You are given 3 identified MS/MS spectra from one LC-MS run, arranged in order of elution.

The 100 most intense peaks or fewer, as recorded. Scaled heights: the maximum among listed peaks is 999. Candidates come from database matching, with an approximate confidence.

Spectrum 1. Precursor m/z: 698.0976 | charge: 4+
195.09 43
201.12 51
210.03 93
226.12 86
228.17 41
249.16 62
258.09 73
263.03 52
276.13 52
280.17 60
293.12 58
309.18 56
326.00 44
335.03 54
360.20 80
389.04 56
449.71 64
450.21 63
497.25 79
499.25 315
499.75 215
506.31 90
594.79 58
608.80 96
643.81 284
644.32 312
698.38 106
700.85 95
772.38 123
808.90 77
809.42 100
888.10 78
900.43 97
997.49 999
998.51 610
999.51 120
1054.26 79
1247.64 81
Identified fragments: y3 +GQR (360.20) | y4 +H (497.25) | y5 +F (644.32) | y6 +Q (772.38) | y7 +Q (900.43) | y8 +P (997.49) | y8(2+) (499.25) | b2 +KV (228.17) | b8(2+) (449.71) | b12(2+) (643.81) | internal HG (195.09) | internal PQ (226.12) | internal QF (276.13) | b8(2+) M+1 (450.21) | y8(2+) M+1 (499.75) | y8 M+1 (998.51) | y8 M+2 (999.51)
First choice: KVGEDMHTIGFAIYEVPQQFHGQR selected as M+2
P(correct): 0.90

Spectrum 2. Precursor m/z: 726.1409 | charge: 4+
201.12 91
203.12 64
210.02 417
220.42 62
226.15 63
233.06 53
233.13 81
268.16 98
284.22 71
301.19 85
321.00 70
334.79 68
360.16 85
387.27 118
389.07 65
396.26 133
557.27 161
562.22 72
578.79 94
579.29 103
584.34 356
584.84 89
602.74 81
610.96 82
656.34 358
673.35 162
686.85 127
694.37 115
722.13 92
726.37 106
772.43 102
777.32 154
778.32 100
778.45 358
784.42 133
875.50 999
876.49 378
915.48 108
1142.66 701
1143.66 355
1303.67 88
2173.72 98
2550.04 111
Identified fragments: y3 +IVR (387.27) | y6 +YLD (778.45) | y7 +P (875.50) | y10 +PGL (1142.66) | b5 (557.27) | b6 +V (656.34) | b11(2+) (578.79) | internal KP (226.15) | internal PGL (268.16) | internal DML (360.16) | internal KPGL (396.26) | b11(2+) M+1 (579.29) | y7 M+1 (876.49) | y10 M+1 (1143.66)
First choice: AVDRDVKEGADMLMVKPGLPYLDIVR selected as M+1
P(correct): 0.90

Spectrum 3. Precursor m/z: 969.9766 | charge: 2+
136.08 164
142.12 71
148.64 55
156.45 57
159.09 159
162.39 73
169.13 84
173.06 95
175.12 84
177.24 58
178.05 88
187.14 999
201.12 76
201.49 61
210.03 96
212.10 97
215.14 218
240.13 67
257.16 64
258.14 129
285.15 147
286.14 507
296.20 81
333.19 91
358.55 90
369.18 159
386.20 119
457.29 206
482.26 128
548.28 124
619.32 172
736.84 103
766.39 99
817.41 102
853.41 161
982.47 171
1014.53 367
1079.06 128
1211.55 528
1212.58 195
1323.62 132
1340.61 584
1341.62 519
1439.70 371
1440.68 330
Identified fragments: y2 +WK (333.19) | y4 +NT (548.28) | y5 +A (619.32) | y6 +F (766.39) | y7 +S (853.41) | y8 +E (982.47) | y12 (1340.61) | y13 +V (1439.70) | b2 +TI (215.14) | b4-H2O (369.18) | b5-H2O (482.26) | a2 (187.14) | internal N[+0.9840]G (173.06) | internal IN[+0.9840]G (286.14) | immonium W (159.09) | y12 M+1 (1341.62)
First choice: TIN[+0.9840]GLVEGTAESFANTWK
P(correct): 0.85
Not ruled out: something unlisted (0.15)

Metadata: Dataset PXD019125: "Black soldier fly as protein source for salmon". The specimen is from Salmo salar. Enzyme: trypsin. The fragmentation method was HCD, and the measurements were made on Q Exactive.